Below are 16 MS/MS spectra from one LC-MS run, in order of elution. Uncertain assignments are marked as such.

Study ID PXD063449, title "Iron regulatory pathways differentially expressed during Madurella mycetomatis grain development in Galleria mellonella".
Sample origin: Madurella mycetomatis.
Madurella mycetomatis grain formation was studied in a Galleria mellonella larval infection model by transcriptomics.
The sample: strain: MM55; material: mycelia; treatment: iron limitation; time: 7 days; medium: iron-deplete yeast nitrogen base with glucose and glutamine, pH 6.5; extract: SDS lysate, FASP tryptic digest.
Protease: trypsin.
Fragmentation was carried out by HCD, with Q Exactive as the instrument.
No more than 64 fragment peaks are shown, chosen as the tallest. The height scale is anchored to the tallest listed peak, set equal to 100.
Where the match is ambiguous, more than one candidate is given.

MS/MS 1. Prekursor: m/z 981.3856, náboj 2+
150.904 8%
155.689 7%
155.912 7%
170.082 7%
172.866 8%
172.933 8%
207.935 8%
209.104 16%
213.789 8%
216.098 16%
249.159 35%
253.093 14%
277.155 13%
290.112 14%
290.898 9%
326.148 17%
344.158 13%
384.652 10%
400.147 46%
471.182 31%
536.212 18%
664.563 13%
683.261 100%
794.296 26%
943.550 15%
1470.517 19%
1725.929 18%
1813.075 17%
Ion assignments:
- 683.26: y6
- 400.15: y3
- 249.16: a2
- 471.18: y4
- 794.30: y7-H2O
- 1470.52: y14
- 536.21: int(PDAHD)
- 209.10: int(AH)
- 216.10: int(SGA)
- 253.09: int(HD)
- 277.16: b2
Proposed sequence: LYSGAGAEGDNDEPDAHDE
Confidence: 0.90
Calculated monoisotopic mass: 1960.7559 Da
Bonds covered: 5 of 18
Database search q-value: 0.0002
Source protein: Endoplasmic reticulum chaperone BiP (MMYC01_200047, A0A150ASS0)
Peptide ends: one end was not made by the enzyme

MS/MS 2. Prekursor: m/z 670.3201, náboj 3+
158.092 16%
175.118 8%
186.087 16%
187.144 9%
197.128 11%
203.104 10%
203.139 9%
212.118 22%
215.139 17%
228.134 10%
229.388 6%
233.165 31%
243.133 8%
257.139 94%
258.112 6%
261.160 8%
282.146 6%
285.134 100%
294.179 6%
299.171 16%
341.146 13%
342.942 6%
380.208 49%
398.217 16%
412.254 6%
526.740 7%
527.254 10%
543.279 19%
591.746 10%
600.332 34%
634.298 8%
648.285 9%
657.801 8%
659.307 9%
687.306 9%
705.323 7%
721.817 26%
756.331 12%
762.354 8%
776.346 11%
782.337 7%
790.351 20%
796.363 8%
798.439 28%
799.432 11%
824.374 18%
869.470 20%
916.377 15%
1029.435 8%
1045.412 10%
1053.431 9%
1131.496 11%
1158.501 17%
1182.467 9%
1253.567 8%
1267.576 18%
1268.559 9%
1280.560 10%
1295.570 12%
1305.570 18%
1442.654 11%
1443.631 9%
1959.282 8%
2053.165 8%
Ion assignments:
- 285.13: b2
- 257.14: a2
- 380.21: b3-H2O
- 721.82: b13++
- 790.35: b14++
- 299.17: y3-H2O
- 398.22: b3
- 756.33: b7
- 1295.57: b12-H2O
- 1442.65: b13
- 527.25: b4
- 648.29: b12-H2O++
- 203.14: y2
- 412.25: y4-H2O
Proposed sequence: HFIEGGDTGNREEHINAL
Confidence: 0.90
Calculated monoisotopic mass: 2007.9399 Da
Bonds covered: 7 of 17
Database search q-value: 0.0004
Source protein: 60S ribosomal protein L7 (MMYC01_208150, A0A175VSZ5)
Peptide ends: one end was not made by the enzyme

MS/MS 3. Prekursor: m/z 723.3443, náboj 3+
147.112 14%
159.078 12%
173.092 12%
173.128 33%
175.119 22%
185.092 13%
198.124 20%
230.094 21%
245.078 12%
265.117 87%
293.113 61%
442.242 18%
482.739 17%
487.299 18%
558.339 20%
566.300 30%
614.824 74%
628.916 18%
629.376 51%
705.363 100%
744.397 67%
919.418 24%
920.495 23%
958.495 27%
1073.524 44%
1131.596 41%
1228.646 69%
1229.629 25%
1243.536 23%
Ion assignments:
- 705.36: y6
- 265.12: a2
- 614.82: y11++
- 1228.65: y11
- 293.11: b2
- 1131.60: y10
- 566.30: y10++
- 920.50: y8
- 175.12: y1
- 185.09: int(SP)
Proposed sequence: YEVGFSPC[Carbamidomethyl]PPNSKPAYQAR
Confidence: 0.90
Calculated monoisotopic mass: 2167.0157 Da
Bonds covered: 6 of 18
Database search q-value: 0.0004
Source protein: Glycylpeptide N-tetradecanoyltransferase (MMYC01_202562, A0A175W597)
Peptide ends: one end was not made by the enzyme

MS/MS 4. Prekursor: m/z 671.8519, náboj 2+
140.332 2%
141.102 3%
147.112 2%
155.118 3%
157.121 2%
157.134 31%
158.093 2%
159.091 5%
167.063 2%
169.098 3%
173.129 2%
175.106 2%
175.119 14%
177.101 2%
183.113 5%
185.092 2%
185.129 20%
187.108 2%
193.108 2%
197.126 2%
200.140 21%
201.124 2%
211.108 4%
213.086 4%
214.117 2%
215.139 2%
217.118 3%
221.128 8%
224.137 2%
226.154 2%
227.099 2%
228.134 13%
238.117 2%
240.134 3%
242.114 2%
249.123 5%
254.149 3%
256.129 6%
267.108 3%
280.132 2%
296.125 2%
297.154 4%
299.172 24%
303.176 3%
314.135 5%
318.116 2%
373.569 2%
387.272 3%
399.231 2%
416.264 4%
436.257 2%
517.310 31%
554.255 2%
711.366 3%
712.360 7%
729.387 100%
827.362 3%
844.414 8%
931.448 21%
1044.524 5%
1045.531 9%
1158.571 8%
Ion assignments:
- 729.39: y6
- 157.13: a2
- 517.31: y4
- 299.17: b3
- 200.14: int(IN-CO)
- 931.45: y8
- 185.13: b2
- 175.12: y1
- 228.13: int(IN)
- 844.41: y7
- 1158.57: y10
- 712.36: y6-NH3
- 183.11: int(LS-H2O)
- 1044.52: y9
- 314.14: int(PDT)
- 213.09: int(DP)
- 416.26: y3
- 303.18: y2
- 711.37: b7
- 201.12: int(LS)
- 296.13: int(PDT-H2O)
- 215.14: int(TL)
- 399.23: y3-NH3
- 173.13: int(LS-CO)
- 185.09: int(DP-CO)
- 197.13: int(TL-H2O)
- 158.09: y1-NH3
Proposed sequence: AINLSDPDTLQR
Confidence: 0.99
Calculated monoisotopic mass: 1341.6888 Da
Bonds covered: 10 of 11
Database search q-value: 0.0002
Source protein: Eukaryotic translation initiation factor 3 subunit A (TIF32, A0A175VX97)
Peptide ends: one end was not made by the enzyme

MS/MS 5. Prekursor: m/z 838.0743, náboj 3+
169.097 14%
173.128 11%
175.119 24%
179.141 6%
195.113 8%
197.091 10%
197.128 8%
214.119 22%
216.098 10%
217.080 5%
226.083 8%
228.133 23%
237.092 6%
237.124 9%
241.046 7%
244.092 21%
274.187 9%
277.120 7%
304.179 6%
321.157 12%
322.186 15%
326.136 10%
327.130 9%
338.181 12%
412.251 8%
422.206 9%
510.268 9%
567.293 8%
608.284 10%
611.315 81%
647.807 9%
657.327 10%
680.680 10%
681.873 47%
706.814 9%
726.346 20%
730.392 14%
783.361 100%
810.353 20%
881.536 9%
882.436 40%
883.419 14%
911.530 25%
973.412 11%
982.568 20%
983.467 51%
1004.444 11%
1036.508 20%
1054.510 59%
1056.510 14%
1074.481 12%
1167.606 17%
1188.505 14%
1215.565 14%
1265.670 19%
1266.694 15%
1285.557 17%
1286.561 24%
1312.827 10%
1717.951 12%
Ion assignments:
- 783.36: y7
- 611.32: y5
- 1054.51: y10
- 983.47: y9
- 882.44: y8
- 175.12: y1
- 214.12: b2
- 244.09: int(NE)
- 1036.51: b20++
- 726.35: y6
- 1167.61: y11
- 1215.57: b11
- 321.16: y2-NH3
- 338.18: y2
- 608.28: b11++
- 216.10: int(TN)
- 197.09: b2-NH3
- 326.14: b3-NH3
- 510.27: y4
- 422.21: y3-NH3
- 226.08: int(NE-H2O)
Proposed sequence: VNETNEKGDLDQLATVGDTATYR at M+2
Confidence: 0.99
Calculated monoisotopic mass: 2509.1932 Da
Bonds covered: 13 of 22
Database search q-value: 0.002
Source protein: Nucleoporin NUP133 (MMYC01_207880, A0A175VX92)

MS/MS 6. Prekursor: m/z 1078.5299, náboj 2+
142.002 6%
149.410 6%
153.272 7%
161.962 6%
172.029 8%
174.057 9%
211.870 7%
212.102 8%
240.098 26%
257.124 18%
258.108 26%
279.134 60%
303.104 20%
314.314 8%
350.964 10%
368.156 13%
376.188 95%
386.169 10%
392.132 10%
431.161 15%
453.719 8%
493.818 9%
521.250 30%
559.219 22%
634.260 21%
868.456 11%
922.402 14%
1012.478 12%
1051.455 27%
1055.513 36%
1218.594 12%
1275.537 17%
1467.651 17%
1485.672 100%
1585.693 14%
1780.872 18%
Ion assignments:
- 376.19: y3
- 279.13: y2
- 1055.51: b11
- 1218.59: b12
Proposed sequence: TPGSSTVGRPDYPPVGPNPPY at M+1
Confidence: 0.60

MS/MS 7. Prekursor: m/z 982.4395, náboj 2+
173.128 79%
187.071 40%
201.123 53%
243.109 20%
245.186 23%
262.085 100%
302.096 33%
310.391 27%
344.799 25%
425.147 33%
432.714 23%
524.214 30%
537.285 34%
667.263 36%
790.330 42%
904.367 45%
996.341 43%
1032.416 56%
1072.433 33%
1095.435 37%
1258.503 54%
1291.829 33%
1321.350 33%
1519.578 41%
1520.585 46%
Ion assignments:
- 262.09: b2
- 173.13: int(IS-CO)
- 1032.42: b8
- 201.12: int(IS)
- 1520.59: b13 isotope
- 904.37: b7
- 790.33: b6
- 1519.58: b13
- 187.07: int(GE)
- 667.26: b11++
- 302.10: int(GED)
- 1072.43: b9-NH3
- 425.15: b3
- 524.21: b4
- 245.19: y2
- 243.11: int(NQ)
Proposed sequence: TC[Carbamidomethyl]YVEHNQGEDADISIL
Confidence: 0.99
Calculated monoisotopic mass: 1962.8629 Da
Bonds covered: 9 of 16
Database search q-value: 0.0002
Source protein: [NU+] prion formation protein 1 (MMYC01_201312, A0A175WHG6)
Peptide ends: one end was not made by the enzyme

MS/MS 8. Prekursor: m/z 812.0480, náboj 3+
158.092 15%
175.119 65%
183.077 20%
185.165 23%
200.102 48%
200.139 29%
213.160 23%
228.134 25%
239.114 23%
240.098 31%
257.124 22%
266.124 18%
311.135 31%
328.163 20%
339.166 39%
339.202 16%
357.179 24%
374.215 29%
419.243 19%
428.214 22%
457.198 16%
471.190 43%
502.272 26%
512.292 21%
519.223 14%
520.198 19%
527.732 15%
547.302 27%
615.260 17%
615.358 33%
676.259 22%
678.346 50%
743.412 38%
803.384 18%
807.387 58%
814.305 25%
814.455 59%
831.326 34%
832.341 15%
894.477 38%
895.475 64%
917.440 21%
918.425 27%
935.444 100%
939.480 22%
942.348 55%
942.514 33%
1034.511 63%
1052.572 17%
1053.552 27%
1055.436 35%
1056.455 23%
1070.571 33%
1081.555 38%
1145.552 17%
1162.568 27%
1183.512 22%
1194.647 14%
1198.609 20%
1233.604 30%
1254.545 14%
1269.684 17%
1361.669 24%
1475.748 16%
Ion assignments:
- 935.44: y7
- 175.12: y1
- 1034.51: y8
- 807.39: y6
- 678.35: y5
- 200.10: int(QA)
- 471.19: b8-H2O++
- 339.17: int(VQE-H2O)
- 1055.44: b9-NH3
- 831.33: b7
- 1233.60: y10
- 200.14: int(QV-CO)
- 1162.57: y9
- 547.30: y4
- 918.43: y7-NH3
- 814.31: b7-NH3
- 228.13: int(QV)
- 1361.67: y11
- 357.18: int(VQE)
- 676.26: b6-H2O
- 1183.51: b10-NH3
- 917.44: y7-H2O
- 328.16: int(QAQ)
- 419.24: y3
- 266.12: int(HQ)
- 1145.55: y9-NH3
- 158.09: y1-NH3
- 527.73: b9-H2O++
- 1254.55: b11-NH3
Proposed sequence: QSEGYEHQIQAQVQEMQMIR at M+1
Confidence: 0.98
Calculated monoisotopic mass: 2432.1213 Da
Bonds covered: 11 of 19
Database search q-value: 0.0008
Source protein: Transcriptional repressor rco-1 (MMYC01_210377, A0A175VNY6)

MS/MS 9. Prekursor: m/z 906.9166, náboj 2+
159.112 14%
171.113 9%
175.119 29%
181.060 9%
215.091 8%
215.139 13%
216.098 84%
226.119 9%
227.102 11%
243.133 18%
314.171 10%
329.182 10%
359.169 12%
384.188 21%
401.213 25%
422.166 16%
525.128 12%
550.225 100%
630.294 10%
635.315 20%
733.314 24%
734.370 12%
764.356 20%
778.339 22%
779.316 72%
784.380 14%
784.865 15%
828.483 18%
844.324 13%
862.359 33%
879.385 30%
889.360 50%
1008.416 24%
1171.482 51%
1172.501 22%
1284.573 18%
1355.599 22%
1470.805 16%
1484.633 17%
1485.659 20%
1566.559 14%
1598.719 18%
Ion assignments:
- 216.10: b2
- 1171.48: y9
- 862.36: y7-NH3
- 879.39: y7
- 175.12: y1
- 401.21: y3
- 1008.42: y8
- 1355.60: y11
- 384.19: y3-NH3
- 635.32: y5
- 764.36: y6
- 243.13: int(IE)
- 1284.57: y10
- 1484.63: y12
- 215.14: int(IE-CO)
- 227.10: int(PE)
- 314.17: int(IEA)
- 329.18: b3
Proposed sequence: SQIEALYEDESFPER
Confidence: 0.99
Calculated monoisotopic mass: 1811.8214 Da
Bonds covered: 11 of 14
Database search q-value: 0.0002
Source protein: 26S proteasome regulatory subunit RPN2 (MMYC01_208463, A0A175VSY7)
Peptide ends: one end was not made by the enzyme

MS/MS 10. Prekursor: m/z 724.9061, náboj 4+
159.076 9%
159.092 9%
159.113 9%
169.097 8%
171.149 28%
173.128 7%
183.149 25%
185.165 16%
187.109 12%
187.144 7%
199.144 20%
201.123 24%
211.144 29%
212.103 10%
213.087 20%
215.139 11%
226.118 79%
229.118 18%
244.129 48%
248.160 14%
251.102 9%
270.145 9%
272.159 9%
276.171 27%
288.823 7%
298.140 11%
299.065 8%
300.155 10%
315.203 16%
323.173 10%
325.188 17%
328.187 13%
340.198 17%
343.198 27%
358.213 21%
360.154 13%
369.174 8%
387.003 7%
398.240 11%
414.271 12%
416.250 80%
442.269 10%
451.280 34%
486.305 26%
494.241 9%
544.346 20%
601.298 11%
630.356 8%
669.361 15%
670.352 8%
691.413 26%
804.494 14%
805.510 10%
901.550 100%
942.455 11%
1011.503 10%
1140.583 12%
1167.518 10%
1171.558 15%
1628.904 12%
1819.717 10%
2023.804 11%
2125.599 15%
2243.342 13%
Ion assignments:
- 901.55: y8
- 416.25: y4
- 226.12: b3-H2O
- 244.13: b3
- 451.28: y8++
- 211.14: int(LP)
- 171.15: int(VV-CO)
- 276.17: int(FK)
- 343.20: b4
- 691.41: y6
- 486.31: int(PLFK)
- 183.15: int(LP-CO)
- 201.12: int(LS)
- 358.21: int(PLF)
- 213.09: int(DP)
- 544.35: y5
- 199.14: int(VV)
- 229.12: int(ID)
- 340.20: int(PNK)
- 325.19: b4-H2O
- 315.20: a4
- 804.49: y7
- 248.16: y2
- 328.19: int(VID)
- 187.11: int(SV)
- 414.27: a5
- 398.24: y4-H2O
- 215.14: int(TI)
- 442.27: b5
- 212.10: int(PN)
- 300.16: int(IDA)
- 272.16: int(LSA)
- 159.08: int(AS)
- 159.11: int(SV-CO)
- 270.15: int(PAT)
- 169.10: int(PA)
- 173.13: int(LS-CO)
- 187.14: int(TI-CO)
Proposed sequence: GSVVVIDASDPNKTIDLSALPLFKPATK
Confidence: 0.90
Calculated monoisotopic mass: 2895.5957 Da
Bonds covered: 9 of 27
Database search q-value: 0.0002
Source protein: Eukaryotic translation initiation factor 3 subunit J (HCR1, A0A175WCU8)
Peptide ends: one end was not made by the enzyme

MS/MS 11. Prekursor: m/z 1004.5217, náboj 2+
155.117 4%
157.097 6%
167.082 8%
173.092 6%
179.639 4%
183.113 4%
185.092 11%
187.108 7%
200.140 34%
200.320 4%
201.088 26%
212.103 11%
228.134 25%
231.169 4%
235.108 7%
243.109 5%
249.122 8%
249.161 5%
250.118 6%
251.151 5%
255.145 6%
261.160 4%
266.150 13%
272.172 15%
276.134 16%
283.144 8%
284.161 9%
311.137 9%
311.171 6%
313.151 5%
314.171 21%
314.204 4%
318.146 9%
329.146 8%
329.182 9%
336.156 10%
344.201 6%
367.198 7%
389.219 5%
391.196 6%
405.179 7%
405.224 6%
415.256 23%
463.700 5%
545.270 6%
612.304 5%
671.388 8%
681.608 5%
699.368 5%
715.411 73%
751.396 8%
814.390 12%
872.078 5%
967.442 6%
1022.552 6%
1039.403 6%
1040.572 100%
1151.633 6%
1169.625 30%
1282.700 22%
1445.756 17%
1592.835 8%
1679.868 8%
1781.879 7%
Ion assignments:
- 1040.57: y10
- 715.41: y7
- 200.14: a2
- 1169.63: y11
- 228.13: b2
- 1282.70: y12
- 1445.76: y13
- 272.17: y2
- 336.16: int(TSF)
- 318.15: int(TSF-H2O)
- 311.14: int(FY)
- 329.18: b3
- 283.14: int(FY-CO)
- 1679.87: y15
- 1592.84: y14
- 235.11: int(SF)
- 1022.55: y10-H2O
- 255.15: y2-NH3
- 545.27: b5-H2O
- 311.17: b3-H2O
- 173.09: int(AT)
Proposed sequence: NITSFYLEPIDGATTLPR
Confidence: 0.99
Calculated monoisotopic mass: 2007.0313 Da
Bonds covered: 9 of 17
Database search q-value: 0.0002
Source protein: nitric oxide dioxygenase (MMYC01_207155, A0A175W1X2)
Peptide ends: one end was not made by the enzyme

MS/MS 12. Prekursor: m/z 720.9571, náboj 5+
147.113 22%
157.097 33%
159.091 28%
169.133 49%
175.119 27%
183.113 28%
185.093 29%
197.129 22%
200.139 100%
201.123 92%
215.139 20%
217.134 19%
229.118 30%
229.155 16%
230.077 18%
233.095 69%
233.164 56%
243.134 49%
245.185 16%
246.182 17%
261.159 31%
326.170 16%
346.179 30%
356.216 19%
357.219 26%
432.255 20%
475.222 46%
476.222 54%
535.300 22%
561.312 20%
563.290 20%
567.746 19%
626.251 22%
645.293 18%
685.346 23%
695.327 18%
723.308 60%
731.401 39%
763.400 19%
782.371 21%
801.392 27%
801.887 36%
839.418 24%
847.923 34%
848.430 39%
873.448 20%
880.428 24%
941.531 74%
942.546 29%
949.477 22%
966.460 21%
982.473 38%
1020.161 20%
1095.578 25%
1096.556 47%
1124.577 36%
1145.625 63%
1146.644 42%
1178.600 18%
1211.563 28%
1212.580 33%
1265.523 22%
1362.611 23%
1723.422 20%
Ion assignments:
- 233.16: a2
- 848.43: y14++ isotope
- 982.47: y8
- 847.92: y14++
- 261.16: b2
- 357.22: y3-H2O
- 1095.58: y9
- 839.42: y14-NH3++
- 685.35: y11++
- 147.11: y1
- 782.37: y6
- 246.18: y2
- 229.16: y2-NH3
Proposed sequence: FISPVPPDFEHPEANIDPIDHHLSIFMEEVK at M+1
Confidence: 0.90
Calculated monoisotopic mass: 3598.7443 Da
Bonds covered: 8 of 30
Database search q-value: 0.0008
Source protein: Eukaryotic translation initiation factor 3 subunit L (MMYC01_207783, A0A175VRR6)

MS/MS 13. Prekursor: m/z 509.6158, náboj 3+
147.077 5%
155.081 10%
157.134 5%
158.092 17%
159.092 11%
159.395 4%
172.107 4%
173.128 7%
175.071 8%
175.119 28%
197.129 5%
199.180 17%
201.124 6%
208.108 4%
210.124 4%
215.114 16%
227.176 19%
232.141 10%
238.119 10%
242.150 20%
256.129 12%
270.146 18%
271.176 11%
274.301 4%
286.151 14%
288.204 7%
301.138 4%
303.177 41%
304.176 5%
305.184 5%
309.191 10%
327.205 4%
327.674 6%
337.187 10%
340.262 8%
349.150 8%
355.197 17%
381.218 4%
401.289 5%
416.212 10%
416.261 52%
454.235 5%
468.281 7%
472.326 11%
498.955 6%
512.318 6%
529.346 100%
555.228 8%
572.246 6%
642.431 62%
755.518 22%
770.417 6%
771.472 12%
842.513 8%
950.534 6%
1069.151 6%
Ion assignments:
- 529.35: y5
- 642.43: y6
- 175.12: y1
- 242.15: int(LGA)
- 158.09: y1-NH3
- 771.47: y7
- 159.09: W immonium
- 472.33: y4
- 271.18: y2-NH3
- 842.51: y8
- 288.20: y2
- 512.32: y5-NH3
- 572.25: b5
- 401.29: y3
Proposed sequence: WAGEQLAELGAILR
Confidence: 0.99
Calculated monoisotopic mass: 1525.8253 Da
Bonds covered: 9 of 13
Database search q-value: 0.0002
Peptide ends: one end was not made by the enzyme

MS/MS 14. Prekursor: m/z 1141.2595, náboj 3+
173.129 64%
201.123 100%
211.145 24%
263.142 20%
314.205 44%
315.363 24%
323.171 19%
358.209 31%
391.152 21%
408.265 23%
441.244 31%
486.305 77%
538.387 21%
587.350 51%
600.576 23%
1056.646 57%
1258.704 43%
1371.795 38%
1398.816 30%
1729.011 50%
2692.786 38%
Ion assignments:
- 201.12: b2
- 486.31: y4
- 173.13: a2
- 1056.65: y10
- 587.35: y5
- 1729.01: y16
- 314.21: b3
- 1258.70: y12
- 1371.80: y13
- 441.24: int(TPNK)
- 211.15: int(PL)
Proposed sequence: TVLVDNTSSQDVAEAYPLFLSN[Deamidated]GISIVTPNKK
Confidence: 0.90
Calculated monoisotopic mass: 3420.7664 Da
Bonds covered: 8 of 31
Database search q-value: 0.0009
Source protein: Homoserine dehydrogenase (MMYC01_202756, A0A175WCR3)

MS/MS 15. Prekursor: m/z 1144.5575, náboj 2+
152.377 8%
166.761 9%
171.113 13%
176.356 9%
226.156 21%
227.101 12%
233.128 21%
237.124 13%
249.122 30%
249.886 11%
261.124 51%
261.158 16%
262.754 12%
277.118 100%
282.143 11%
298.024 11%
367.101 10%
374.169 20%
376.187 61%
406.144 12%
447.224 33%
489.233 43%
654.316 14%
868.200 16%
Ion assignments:
- 277.12: b2
- 376.19: b3
- 447.22: b4
- 249.12: a2
- 226.16: int(PK)
- 374.17: int(PEF)
- 171.11: int(VA)
- 227.10: int(PE)
Proposed sequence: FEVALPEFPKEGIDASTYMAA at M+2
Confidence: 0.55

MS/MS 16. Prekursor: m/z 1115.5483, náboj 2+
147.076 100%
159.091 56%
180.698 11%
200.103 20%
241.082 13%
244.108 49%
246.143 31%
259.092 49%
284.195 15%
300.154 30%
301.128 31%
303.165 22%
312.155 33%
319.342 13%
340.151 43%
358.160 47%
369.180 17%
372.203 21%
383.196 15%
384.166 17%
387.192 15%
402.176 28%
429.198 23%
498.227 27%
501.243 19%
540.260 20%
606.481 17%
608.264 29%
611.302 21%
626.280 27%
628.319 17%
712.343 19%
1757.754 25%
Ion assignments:
- 147.08: y1
- 159.09: W immonium
- 259.09: b2
- 244.11: int(GW)
- 358.16: b3
- 340.15: b3-H2O
- 301.13: int(GWG)
- 246.14: y2
- 300.15: int(EVA)
- 402.18: int(TGWG)
- 626.28: b6-H2O
- 429.20: b4
- 303.17: y3
- 200.10: int(AQ)
- 241.08: b2-H2O
Proposed sequence: EEVAQSIGEIIEDVATGWGVQ
Confidence: 0.90
Calculated monoisotopic mass: 2229.0801 Da
Bonds covered: 6 of 20
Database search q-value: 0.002
Source protein: Stomatin-like protein 3 (MMYC01_201961, A0A175WGS6)
Peptide ends: one end was not made by the enzyme